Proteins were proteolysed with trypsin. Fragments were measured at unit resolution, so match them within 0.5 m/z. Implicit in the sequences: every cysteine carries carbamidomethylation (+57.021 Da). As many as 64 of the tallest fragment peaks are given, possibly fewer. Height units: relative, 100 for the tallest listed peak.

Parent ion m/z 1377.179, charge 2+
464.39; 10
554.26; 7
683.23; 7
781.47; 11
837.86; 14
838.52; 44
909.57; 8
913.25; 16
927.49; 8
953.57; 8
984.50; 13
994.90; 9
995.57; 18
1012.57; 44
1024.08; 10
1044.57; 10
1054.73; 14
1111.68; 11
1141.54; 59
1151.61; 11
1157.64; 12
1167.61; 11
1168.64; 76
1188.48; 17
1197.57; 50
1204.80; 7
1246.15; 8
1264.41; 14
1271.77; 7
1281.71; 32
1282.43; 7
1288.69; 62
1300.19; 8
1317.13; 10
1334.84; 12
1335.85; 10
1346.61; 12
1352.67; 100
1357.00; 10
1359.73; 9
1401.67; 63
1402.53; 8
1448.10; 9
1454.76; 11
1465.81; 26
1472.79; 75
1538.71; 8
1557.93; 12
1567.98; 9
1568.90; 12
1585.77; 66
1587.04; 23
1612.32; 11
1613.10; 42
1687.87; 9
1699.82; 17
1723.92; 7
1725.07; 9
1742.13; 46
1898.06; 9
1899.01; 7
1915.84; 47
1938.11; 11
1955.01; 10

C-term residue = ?
Lysine (K).

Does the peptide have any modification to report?
Yes, record a heavy SILAC label on K25.

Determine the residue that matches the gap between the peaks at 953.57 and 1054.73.
The residue mass of threonine (T) is 101.05, which matches the gap of 101.16.

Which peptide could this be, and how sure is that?
MIDHGMNNVEFIAINTDGQALNLSK[Label:13C(6)15N(2)] 0.99

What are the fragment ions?
m/z 1352.67: y13
m/z 1168.64: y11
m/z 1472.79: b13
m/z 1585.77: b14
m/z 1401.67: b12
m/z 1288.69: b11
m/z 1141.54: b10
m/z 1197.57: y22^2
m/z 1915.84: b17
m/z 1742.13: y16
m/z 838.52: y8
m/z 1012.57: b9
m/z 1613.10: y15
m/z 1281.71: y12
m/z 1465.81: y14
m/z 995.57: b9-17
m/z 1699.82: b15
m/z 913.25: b8
m/z 1054.73: y10
m/z 984.50: a9
m/z 1334.84: y13-18
m/z 1568.90: b14-17
m/z 1151.61: y11-17
m/z 781.47: y7
m/z 1938.11: y18-17
m/z 1454.76: b13-18
m/z 1955.01: y18
m/z 1335.85: y13-18 iso1
m/z 953.57: y9
m/z 1300.19: b24^2
m/z 1246.15: y23-18^2
m/z 1402.53: b12 iso1
m/z 1723.92: y16-18
m/z 1271.77: b11-17
m/z 554.26: b5

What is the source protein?
Cell division protein FtsZ (ftsZ, P0A031), residues 30 to 54; it is shared, with other genes numbering 1.

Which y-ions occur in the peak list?
y7, y8, y9, y10, y11, y12, y13, y14, y15, y16, y18 and y22.

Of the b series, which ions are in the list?
b5, b8, b9, b10, b11, b12, b13, b14, b15, b17 and b24.